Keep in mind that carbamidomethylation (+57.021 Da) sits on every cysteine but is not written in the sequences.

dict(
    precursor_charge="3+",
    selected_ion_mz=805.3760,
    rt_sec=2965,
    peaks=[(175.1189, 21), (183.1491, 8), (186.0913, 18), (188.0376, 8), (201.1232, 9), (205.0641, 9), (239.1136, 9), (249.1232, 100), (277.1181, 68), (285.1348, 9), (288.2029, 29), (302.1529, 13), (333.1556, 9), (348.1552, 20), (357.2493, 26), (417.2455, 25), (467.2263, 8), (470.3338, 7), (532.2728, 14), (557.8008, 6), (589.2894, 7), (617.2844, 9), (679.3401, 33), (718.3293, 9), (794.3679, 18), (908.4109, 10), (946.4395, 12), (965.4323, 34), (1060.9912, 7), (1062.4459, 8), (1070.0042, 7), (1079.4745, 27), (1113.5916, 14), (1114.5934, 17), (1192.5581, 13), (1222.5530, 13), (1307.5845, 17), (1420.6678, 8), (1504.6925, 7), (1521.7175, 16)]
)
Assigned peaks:
- y(1)+, 175.1189
- y(2)+, 288.2029
- y(3)+, 417.2455
- y(4)+, 532.2728
- y(5)+, 679.3401
- y(6)+, 794.3679
- y(7)+, 908.4109
- y(8)+, 965.4323
- y(9)+, 1079.4745
- y(10)+, 1192.5581
- y(11)+, 1307.5845
- y(12)+, 1420.6678
- y(13)+, 1521.7175
- b(2)+, 277.1181
- b(3)+, 348.1552
- b(10)+, 1222.5530
- y(9)-NH3+, 1062.4459
- y(13)-NH3+, 1504.6925
- y(18)-NH3++, 1060.9912
- a(2)+, 249.1232
- int. HT, 239.1136
- int. FH, 285.1348
- int. AFN, 333.1556
- int. HTID, 467.2263
Leading candidate: FEAFNFHTIDINGNDFDEIR
P(correct): 99%
PTMs: none
Formula: C109H152N28O35
Bond coverage: 15 of 19
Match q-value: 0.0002
Protein's organism: Roseburia intestinalis
Order not fixed by the main ion series: F1-E2, F4-H7

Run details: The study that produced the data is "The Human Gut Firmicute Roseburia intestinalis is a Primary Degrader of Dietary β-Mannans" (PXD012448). Biological source: Roseburia intestinalis L1-82. Sample details: strain: L1-82; genome: PRJNA30005; medium: YCFA with 0.5% acetylated galactoglucomannan; time: mid-exponential phase. Peptides were generated by digestion with trypsin. The spectra come from Q Exactive, and fragmentation was by HCD.